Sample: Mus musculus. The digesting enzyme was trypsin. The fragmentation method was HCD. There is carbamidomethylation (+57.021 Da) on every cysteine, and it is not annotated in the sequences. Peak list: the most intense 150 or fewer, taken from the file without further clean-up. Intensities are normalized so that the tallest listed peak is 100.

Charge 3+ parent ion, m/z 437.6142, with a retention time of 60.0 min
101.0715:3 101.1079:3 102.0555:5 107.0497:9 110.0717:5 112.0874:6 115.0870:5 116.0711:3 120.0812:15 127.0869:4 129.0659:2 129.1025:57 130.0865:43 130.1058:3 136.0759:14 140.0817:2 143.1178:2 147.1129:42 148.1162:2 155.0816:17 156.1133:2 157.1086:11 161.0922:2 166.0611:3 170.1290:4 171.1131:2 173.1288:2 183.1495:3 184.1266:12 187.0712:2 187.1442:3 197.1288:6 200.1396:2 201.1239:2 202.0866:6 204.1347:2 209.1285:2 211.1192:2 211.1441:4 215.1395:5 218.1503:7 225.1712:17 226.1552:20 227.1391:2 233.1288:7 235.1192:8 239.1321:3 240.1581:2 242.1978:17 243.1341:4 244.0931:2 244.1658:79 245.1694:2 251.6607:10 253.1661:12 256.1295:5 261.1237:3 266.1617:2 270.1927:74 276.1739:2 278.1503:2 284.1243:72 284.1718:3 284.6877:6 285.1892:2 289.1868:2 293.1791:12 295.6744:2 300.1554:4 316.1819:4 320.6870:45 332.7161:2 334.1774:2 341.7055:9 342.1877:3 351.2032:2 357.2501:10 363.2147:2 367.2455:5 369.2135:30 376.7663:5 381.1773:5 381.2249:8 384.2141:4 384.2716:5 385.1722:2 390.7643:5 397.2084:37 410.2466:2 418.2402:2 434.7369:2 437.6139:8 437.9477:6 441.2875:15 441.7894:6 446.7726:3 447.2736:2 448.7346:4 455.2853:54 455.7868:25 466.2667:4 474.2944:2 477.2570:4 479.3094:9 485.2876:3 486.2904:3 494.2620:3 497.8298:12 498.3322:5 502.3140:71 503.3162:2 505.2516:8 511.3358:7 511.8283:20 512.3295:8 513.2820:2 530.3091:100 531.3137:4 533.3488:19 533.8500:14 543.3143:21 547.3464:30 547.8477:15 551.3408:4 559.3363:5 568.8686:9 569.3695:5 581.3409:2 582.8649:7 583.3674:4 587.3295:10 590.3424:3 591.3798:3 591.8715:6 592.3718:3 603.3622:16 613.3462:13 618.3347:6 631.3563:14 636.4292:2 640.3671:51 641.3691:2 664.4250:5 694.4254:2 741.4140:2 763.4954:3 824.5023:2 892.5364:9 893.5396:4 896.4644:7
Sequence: LRAARLVEIAAK
Match probability: 0.99
Other candidates: none
Modifications: none
Theoretical neutral mass: 1309.8194 Da
Precursor mass error: +1.0 ppm
Intensity explained: 33%
Backbone bonds with an ion: 7 of 11
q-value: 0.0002
Order not shown by the fragments: L1-R2, A3-R5, L6-V7
Annotated peaks:
m/z 101.1079: K immonium
m/z 102.0555: E immonium
m/z 112.0874: R-NH3 immonium
m/z 127.0869: b2-NH3++
m/z 129.1025: y1-H2O+
m/z 130.0865: y1-NH3+
m/z 130.1058: y1-H2O+ isotope
m/z 147.1129: y1+
m/z 148.1162: y1+ isotope
m/z 200.1396: y2-H2O+
m/z 201.1239: y2-NH3+
m/z 218.1503: y2+
m/z 242.1978: a2+
m/z 253.1661: b2-NH3+
m/z 266.1617: y5++
m/z 270.1927: b2+
m/z 276.1739: b5-NH3++
m/z 284.6877: b5++
m/z 285.1892: b5++ isotope
m/z 289.1868: y3+
m/z 332.7161: b6-NH3++
m/z 390.7643: b7++
m/z 437.6139: p+++
m/z 437.9477: p+++ isotope
m/z 441.2875: y8-H2O++
m/z 441.7894: y8-H2O++ isotope
m/z 446.7726: b8-NH3++
m/z 447.2736: b8-NH3++ isotope
m/z 455.2853: b8++
m/z 455.7868: b8++ isotope
m/z 511.8283: b9++
m/z 512.3295: b9++ isotope
m/z 547.3464: b10++
m/z 547.8477: b10++ isotope
m/z 551.3408: b5-NH3+
m/z 582.8649: b11++
m/z 583.3674: b11++ isotope
m/z 664.4250: b6-NH3+
m/z 763.4954: b7-NH3+
m/z 892.5364: b8-NH3+
m/z 893.5396: b8-NH3+ isotope